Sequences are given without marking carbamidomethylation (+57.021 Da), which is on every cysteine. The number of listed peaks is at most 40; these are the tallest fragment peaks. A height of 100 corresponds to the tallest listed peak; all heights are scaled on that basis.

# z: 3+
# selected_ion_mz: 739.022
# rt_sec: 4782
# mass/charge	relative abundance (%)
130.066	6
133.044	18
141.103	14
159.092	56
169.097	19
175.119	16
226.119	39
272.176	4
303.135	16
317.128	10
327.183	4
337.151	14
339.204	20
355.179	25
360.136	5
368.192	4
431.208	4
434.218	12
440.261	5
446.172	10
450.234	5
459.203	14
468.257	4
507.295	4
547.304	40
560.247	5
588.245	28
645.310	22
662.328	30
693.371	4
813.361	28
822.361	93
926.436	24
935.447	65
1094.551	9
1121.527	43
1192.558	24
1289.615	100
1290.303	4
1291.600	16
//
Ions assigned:
y1: 175.12
y3: 434.22
y4: 547.30
y5: 662.33
y6: 822.36
y7: 935.45
y8: 1121.53
y9: 1192.56
y10: 1289.62
y10^2: 645.31
b4: 360.14
b5: 459.20
b6: 588.25
b8: 813.36
b9: 926.44
a5: 431.21
a6: 560.25
PA-CO internal: 141.10
PA internal: 169.10
PQ internal: 226.12
CGV internal: 317.13
PQL internal: 339.20
PAW internal: 355.18
CGVE internal: 446.17
PQLPA internal: 507.30
PQLPAW internal: 693.37
C(cam) immonium: 133.04
W immonium: 159.09
Leading candidate: AACGVEPQLPAWLCDLMQR (confidence 99%)
Calculated monoisotopic mass: 2214.0384 Da
Cleavages seen: 13 of 18
From protein: Threonine synthase (thrC, Q57EN7)
Protein positions: 421-439
Protein's organism: Brucella abortus
Neutral mass: 2214.044 Da

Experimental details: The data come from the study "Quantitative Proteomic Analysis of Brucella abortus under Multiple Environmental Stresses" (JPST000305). The origin of the sample is Brucella abortus. Recorded for this sample: strain: 104-M; material: cells. Cleavage enzyme: trypsin. Recorded on Q Exactive.